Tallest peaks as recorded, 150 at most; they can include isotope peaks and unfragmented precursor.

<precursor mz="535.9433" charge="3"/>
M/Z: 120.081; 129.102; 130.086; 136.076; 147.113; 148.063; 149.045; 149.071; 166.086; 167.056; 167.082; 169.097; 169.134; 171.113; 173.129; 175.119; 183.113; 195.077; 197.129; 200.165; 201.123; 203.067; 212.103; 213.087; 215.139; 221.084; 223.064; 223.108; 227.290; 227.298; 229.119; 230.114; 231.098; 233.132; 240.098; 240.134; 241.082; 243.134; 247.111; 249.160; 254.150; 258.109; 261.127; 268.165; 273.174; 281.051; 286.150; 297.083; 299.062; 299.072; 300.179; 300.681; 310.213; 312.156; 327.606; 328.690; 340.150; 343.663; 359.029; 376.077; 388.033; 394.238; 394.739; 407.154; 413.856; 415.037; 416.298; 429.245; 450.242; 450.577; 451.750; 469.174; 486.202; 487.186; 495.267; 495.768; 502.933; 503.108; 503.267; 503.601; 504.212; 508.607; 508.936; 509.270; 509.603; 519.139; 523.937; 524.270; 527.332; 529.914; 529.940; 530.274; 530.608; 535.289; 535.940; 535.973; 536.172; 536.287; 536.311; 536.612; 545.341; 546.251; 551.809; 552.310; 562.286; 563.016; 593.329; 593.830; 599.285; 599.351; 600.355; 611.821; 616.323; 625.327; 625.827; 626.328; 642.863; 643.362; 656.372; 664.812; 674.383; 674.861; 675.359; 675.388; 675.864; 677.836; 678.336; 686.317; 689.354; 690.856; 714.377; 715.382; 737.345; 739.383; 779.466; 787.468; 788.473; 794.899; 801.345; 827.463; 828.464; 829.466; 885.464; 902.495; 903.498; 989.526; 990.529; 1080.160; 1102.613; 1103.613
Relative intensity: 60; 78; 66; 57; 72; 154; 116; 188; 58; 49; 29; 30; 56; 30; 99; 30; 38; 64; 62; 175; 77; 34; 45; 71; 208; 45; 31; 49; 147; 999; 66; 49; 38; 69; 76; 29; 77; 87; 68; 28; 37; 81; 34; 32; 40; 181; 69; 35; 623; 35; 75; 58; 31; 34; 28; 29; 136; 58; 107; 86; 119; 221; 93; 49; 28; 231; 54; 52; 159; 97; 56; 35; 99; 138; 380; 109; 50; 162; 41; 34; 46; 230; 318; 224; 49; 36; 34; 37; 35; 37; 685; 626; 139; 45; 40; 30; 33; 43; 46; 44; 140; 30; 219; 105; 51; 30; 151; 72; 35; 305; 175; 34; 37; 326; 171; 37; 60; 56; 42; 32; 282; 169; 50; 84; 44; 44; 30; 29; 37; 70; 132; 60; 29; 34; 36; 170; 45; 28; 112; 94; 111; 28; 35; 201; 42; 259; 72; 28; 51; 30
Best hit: QEVM[Oxidation]ISDLEERLK
Match probability: 0.99
Alternative assignments: none found
Explained intensity: 45%
Backbone bonds with an ion: 11 of 12
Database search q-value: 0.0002
Taxon: Homo sapiens
Ion assignments: y1-H2O 129.10 | y1-NH3 130.09 | y1 147.11 | a2 230.11 | b2-H2O 240.10 | b2-NH3 241.08 | b2 258.11 | y4(2+) 273.17 | y5-H2O(2+) 328.69 | b3-NH3 340.15 | y6(2+) 394.24 | y6(2+) isotope 394.74 | y3 416.30 | y11(3+) 450.24 | y11(3+) isotope 450.58 | y7(2+) 451.75 | b4-H2O 486.20 | b4-NH3 487.19 | y8(2+) 495.27 | y8(2+) isotope 495.77 | b4 504.21 | y4-H2O 527.33 | precursor-H2O(3+) 529.94 | precursor-H2O(3+) isotope 530.27 | precursor-H2O(3+) 2nd isotope 530.61 | precursor(3+) 535.94 | y4 545.34 | y9(2+) 551.81 | y9(2+) isotope 552.31 | y10-CH4SO(2+) 593.33 | y10-CH4SO(2+) isotope 593.83 | b5-H2O 599.29 | y10-H2O(2+) 616.32 | y10(2+) 625.33 | y10(2+) isotope 625.83 | y10(2+) 2nd isotope 626.33 | y11-CH4SO(2+) 642.86 | y11-CH4SO(2+) isotope 643.36 | y5-H2O 656.37 | b11-H2O(2+) 664.81 | y5 674.38 | y11(2+) 674.86 | y11(2+) isotope 675.36 | y5 isotope 675.39 | y11(2+) 2nd isotope 675.86 | b6-H2O 686.32 | y12(2+) 739.38 | y6 787.47 | y6 isotope 788.47 | b7-H2O 801.35 | y7-NH3 885.46 | y7 902.50 | y7 isotope 903.50 | y8 989.53 | y8 isotope 990.53 | y9 1102.61 | y9 isotope 1103.61

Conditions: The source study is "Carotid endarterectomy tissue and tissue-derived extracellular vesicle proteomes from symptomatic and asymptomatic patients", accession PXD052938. The biological material was derived from Homo sapiens. The protease here was trypsin. MS instrument: Orbitrap Exploris 480 | fragmentation: HCD.